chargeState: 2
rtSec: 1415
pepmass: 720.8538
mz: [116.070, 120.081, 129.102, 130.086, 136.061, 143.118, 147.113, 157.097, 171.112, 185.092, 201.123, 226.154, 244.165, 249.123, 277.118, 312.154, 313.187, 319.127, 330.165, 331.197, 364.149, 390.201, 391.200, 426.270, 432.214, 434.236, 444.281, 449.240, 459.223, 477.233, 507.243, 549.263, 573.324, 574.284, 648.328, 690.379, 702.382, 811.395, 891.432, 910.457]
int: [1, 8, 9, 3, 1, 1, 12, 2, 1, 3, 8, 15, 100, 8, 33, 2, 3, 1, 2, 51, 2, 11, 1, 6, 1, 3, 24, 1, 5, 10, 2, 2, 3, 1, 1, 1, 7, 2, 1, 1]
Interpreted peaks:
| m/z | ion |
|---|---|
| 143.118 | a(2) |
| 171.112 | b(2) |
| 434.236 | y(4) |
| 549.263 | y(5) |
| 648.328 | y(6) |
| 811.395 | y(7) |
| 910.457 | y(8) |
Top candidate: AVDSSAVYVN(deam)ASTR (confidence 0.85)
Molecular formula: C60H97N17O24
Calculated mass: 1439.6892 Da
Mass error: +2.6 ppm
Share of listed intensity explained: 3%
Neutral mass: 1439.693 Da
Order taken from the database: A1-V2, D3-A6, A11-R14

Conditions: Protein cleavage by trypsin. The spectra come from Q Exactive, and fragmentation was by HCD.